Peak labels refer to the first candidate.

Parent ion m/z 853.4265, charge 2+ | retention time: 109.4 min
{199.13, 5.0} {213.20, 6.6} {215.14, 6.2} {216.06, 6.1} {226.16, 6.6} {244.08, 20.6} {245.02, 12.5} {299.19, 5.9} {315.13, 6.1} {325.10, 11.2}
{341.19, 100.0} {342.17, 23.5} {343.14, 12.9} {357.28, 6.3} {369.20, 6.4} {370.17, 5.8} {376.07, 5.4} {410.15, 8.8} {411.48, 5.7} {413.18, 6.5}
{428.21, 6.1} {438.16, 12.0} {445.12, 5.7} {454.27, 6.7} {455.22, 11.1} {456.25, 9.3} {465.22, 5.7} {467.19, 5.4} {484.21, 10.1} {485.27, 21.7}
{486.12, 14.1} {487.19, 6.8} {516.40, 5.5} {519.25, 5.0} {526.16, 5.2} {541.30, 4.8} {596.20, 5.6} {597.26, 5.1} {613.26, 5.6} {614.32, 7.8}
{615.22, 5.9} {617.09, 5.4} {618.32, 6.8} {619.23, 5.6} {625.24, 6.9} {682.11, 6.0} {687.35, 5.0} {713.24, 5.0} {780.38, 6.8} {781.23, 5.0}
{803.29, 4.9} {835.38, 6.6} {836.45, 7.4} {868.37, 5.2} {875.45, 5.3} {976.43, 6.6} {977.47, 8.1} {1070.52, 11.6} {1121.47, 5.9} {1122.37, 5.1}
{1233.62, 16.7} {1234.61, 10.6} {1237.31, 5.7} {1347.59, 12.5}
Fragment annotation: 341.19 is y3, 244.08 is y2, 1233.62 is y10, 1347.59 is b12-H2O, 1070.52 is y9, 455.22 is b5-H2O, 1234.61 is y10 13C, 618.32 is b6-H2O, 454.27 is y4, 226.16 is y2-H2O, 216.06 is b2, 1121.47 is b10-H2O, 445.12 is a5, 868.37 is y7, 199.13 is b2-NH3
Likeliest peptide: QSGSLYSDWDILPPK (very high, 99%)
Modifications: none
Molecular formula: C78H116N18O25
Precursor error: +1.5 ppm
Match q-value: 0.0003
Protein match: Calreticulin (A0A3Q7ENN1)
Protein positions: 200-214
Residues whose order the peaks leave open: Q1-S2, G3-L5, S7-D8, W9-I11, P14-K15

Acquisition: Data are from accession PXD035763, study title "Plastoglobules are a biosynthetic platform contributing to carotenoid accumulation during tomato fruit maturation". The analysed material came from Solanum lycopersicum. enzyme=trypsin. Acquired on Orbitrap Exploris 480. Low-resolution MS/MS; allow 0.5 m/z on fragment masses.